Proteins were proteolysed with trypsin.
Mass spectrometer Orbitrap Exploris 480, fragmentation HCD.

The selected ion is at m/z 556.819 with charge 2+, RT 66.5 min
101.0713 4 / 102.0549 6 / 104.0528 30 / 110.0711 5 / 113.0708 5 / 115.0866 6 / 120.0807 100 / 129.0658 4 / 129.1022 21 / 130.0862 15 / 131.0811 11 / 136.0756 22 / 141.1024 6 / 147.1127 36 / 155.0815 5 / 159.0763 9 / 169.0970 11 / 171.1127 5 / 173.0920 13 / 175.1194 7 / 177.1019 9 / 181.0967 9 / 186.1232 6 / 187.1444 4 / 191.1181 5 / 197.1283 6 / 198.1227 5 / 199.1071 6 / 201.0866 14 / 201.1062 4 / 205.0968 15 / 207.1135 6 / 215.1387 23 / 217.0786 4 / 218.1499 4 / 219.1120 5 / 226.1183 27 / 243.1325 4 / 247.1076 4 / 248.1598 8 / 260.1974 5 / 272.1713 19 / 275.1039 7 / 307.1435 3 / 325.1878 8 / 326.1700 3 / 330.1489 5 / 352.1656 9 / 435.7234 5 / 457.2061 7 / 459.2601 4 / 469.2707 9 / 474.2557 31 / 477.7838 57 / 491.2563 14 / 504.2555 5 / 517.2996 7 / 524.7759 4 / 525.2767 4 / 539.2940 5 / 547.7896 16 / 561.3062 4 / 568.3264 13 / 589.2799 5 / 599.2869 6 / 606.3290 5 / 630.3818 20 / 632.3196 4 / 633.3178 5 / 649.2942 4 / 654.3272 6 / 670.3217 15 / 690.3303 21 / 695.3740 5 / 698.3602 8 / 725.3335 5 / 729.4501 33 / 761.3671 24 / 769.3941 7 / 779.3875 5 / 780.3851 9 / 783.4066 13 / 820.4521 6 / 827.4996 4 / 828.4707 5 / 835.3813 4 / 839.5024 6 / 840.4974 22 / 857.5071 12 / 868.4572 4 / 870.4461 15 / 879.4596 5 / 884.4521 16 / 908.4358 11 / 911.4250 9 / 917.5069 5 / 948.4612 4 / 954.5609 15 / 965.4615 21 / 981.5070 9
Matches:
1) GTPQVLEQIK	99%
Matched intensity: 25%
Bond coverage: 7 of 9
Precursor neutral mass: 1111.623 Da
Order taken from the database: G1-T2, E7-Q8
Fragment ions:
147.1127,y1 +K
260.1974,y2 +I
517.2996,y4 +EQ
630.3818,y5 +L
729.4501,y6 +V
857.5071,y7 +Q
954.5609,y8 +P
477.7838,y8 2+
159.0763,b2 +GT
129.1022,y1-H2O
130.0862,y1-NH3
839.5024,y7-H2O
469.2707,y8-NH3 2+
131.0811,a2
325.1878,PQV internal
695.3740,PQVLEQ internal
101.0713,immonium Q
102.0549,immonium E
Another precursor seems to contribute: FGFATDPETK [z=2] - b2 205.0968, y2 248.1598, b3 352.1656, y4 474.2557, y5 589.2799, y6 690.3303, y7 761.3671, y8 908.4358, y9 965.4615